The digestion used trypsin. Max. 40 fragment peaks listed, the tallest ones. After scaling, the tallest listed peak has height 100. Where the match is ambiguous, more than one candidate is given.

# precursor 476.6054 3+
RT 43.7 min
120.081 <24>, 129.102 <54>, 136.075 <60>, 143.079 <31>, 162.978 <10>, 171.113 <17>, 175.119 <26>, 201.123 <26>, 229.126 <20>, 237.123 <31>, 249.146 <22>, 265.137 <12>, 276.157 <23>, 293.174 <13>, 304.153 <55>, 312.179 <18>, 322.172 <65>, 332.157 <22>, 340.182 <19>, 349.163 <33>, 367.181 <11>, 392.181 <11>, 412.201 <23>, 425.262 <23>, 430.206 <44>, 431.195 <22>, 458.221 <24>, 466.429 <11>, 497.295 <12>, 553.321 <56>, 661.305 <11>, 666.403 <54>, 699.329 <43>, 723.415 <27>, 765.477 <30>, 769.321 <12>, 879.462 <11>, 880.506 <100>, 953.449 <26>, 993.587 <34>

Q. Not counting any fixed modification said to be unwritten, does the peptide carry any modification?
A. Negative.

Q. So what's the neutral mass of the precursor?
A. (m/z − 1.00728) × 3 = 1426.794 Da.

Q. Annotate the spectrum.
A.
136.075	immonium Y
171.113	b(2)
175.119	y(1)
312.179	y(2)
392.181	int YID
425.262	y(3)
497.295	y(8)²⁺
553.321	y(4)
666.403	y(5)
765.477	y(6)
880.506	y(7)
993.587	y(8)

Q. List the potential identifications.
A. LGTYIDVLQIHR (99%)

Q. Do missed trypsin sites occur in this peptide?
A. None were missed.

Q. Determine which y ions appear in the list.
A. y1, y2, y3, y4, y5, y6, y7 and y8.

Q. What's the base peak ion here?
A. m/z 880.506 is due to y(7), that is, the last 7 residues (DVLQIHR), charge 1+.